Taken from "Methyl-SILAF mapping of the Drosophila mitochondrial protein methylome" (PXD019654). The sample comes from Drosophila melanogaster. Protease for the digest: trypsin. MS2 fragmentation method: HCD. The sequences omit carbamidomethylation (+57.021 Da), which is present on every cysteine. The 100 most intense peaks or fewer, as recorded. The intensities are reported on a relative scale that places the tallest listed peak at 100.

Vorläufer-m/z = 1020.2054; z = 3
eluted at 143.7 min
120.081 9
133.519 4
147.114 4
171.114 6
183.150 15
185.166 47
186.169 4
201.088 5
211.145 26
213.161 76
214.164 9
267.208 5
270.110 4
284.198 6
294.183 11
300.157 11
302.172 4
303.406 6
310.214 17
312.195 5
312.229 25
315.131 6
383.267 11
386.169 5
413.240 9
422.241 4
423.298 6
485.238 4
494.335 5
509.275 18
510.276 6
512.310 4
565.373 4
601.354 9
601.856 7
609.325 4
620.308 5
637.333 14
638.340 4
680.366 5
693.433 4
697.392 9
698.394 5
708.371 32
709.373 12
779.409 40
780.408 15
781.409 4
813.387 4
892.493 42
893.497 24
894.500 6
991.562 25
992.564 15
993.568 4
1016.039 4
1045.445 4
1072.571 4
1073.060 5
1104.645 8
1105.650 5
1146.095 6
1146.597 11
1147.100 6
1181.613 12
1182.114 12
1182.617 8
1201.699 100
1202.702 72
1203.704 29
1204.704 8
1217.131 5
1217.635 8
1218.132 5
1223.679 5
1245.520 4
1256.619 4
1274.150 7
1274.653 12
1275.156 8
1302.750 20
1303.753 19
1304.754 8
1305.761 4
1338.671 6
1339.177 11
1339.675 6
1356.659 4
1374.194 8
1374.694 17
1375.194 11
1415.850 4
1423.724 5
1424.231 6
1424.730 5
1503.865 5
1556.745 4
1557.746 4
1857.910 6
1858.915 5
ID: unidentified
Precursor neutral mass: 3057.594 Da